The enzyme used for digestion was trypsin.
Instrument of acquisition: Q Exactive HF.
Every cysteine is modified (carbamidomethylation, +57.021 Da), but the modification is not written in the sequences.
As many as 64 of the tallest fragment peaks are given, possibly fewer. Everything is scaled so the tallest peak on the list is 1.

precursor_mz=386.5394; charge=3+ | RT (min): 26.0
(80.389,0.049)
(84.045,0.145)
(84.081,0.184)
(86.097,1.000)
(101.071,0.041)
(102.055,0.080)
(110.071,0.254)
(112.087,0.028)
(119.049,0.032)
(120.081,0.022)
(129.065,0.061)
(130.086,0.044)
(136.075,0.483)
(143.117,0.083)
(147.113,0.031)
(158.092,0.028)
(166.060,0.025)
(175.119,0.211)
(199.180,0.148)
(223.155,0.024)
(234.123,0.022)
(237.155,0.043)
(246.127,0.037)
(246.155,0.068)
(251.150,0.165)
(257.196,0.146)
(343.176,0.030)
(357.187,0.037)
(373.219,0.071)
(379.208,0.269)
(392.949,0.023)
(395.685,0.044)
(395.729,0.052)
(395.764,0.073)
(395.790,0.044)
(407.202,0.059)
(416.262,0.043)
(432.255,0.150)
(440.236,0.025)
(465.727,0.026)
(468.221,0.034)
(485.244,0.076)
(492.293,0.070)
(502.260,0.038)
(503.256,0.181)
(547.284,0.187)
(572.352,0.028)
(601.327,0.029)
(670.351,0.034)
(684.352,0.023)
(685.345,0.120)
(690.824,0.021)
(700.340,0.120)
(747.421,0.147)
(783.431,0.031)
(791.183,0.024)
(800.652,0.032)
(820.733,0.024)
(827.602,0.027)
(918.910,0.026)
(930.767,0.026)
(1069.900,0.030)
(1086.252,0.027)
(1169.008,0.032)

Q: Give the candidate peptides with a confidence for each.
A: IHQLYEQAR - very high

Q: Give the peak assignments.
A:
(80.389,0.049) ?
(84.045,0.145) immonium E-H2O
(84.081,0.184) ?
(86.097,1.000) immonium L/I
(101.071,0.041) immonium Q
(102.055,0.080) immonium E
(110.071,0.254) immonium H
(112.087,0.028) immonium R-NH3
(119.049,0.032) ?
(120.081,0.022) ?
(129.065,0.061) ?
(130.086,0.044) ?
(136.075,0.483) immonium Y
(143.117,0.083) ?
(147.113,0.031) ?
(158.092,0.028) y1-NH3
(166.060,0.025) ?
(175.119,0.211) y1
(199.180,0.148) ?
(223.155,0.024) a2
(234.123,0.022) ?
(237.155,0.043) ?
(246.127,0.037) ?
(246.155,0.068) y2
(251.150,0.165) b2
(257.196,0.146) ?
(343.176,0.030) ?
(357.187,0.037) y3-NH3
(373.219,0.071) ?
(379.208,0.269) b3
(392.949,0.023) ?
(395.685,0.044) ?
(395.729,0.052) ?
(395.764,0.073) ?
(395.790,0.044) ?
(407.202,0.059) ?
(416.262,0.043) ?
(432.255,0.150) ?
(440.236,0.025) ?
(465.727,0.026) ?
(468.221,0.034) ?
(485.244,0.076) y4-H2O
(492.293,0.070) b4
(502.260,0.038) ?
(503.256,0.181) y4
(547.284,0.187) ?
(572.352,0.028) ?
(601.327,0.029) ?
(670.351,0.034) ?
(684.352,0.023) ?
(685.345,0.120) ?
(690.824,0.021) ?
(700.340,0.120) ?
(747.421,0.147) ?
(783.431,0.031) ?
(791.183,0.024) ?
(800.652,0.032) ?
(820.733,0.024) ?
(827.602,0.027) ?
(918.910,0.026) ?
(930.767,0.026) ?
(1069.900,0.030) ?
(1086.252,0.027) ?
(1169.008,0.032) ?